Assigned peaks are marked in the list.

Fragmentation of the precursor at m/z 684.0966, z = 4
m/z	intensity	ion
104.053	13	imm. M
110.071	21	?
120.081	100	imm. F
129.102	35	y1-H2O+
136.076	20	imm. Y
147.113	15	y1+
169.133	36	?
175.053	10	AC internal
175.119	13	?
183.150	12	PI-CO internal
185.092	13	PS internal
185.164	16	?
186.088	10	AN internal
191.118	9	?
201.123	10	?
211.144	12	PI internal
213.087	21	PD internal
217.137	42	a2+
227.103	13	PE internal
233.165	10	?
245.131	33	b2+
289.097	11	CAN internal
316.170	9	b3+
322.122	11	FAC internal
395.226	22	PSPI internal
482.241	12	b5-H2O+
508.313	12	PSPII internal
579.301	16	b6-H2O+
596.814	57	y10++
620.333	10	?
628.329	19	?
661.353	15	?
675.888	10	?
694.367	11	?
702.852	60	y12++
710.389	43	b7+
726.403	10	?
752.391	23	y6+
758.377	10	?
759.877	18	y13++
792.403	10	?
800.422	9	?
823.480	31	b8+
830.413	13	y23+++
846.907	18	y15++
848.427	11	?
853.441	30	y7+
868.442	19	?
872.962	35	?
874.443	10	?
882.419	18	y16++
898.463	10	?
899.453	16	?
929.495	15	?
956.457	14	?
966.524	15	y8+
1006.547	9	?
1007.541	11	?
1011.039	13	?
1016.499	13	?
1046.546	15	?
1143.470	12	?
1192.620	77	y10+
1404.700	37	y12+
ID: LMAPSPIIFACANPDPEITYQDAKK (firm, 99%)
PTMs: none
Elemental formula: C123H193N29O37S2
Share of listed intensity explained: 68%
Cleavages seen: 13 of 24
Protein: Malate dehydrogenase (Oxaloacetate-decarboxylating) (NADP(+)) (Amuc_2106, B2UPN7)

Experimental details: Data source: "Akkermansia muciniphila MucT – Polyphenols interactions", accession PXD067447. The sample comes from Akkermansia muciniphila ATCC BAA-835. The peptides come from proteins digested with trypsin. For these measurements the instrument was Orbitrap Exploris 480 and fragmentation was done by HCD.